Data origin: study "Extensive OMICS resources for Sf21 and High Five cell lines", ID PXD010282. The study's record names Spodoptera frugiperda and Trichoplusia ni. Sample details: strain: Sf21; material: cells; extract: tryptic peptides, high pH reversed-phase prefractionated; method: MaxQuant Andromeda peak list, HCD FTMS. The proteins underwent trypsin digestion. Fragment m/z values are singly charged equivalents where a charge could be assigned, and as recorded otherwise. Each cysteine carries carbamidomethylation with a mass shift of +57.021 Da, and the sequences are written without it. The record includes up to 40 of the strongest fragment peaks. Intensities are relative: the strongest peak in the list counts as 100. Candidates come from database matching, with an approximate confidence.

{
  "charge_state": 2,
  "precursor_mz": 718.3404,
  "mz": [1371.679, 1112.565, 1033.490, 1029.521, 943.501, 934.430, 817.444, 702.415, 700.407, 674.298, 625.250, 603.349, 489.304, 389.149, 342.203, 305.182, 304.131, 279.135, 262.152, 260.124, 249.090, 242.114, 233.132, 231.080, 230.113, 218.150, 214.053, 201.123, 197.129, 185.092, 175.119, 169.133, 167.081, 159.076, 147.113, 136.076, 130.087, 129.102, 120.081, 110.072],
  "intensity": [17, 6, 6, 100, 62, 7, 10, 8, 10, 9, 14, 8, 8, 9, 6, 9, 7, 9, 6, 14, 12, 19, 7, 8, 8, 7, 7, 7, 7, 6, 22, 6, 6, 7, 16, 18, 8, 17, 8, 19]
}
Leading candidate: VSSEVNNMIEDAK (90%)
Formula: C58H98N16O24S
Monoisotopic mass: 1434.6661 Da
Explained intensity: 13%
Precursor neutral mass: 1434.666 Da
Explained peaks: 129.102 y1-H2O | 130.087 y1-NH3 | 147.113 y1 | 201.123 y2-NH3 | 218.150 y2 | 934.430 y8 | 1033.490 y9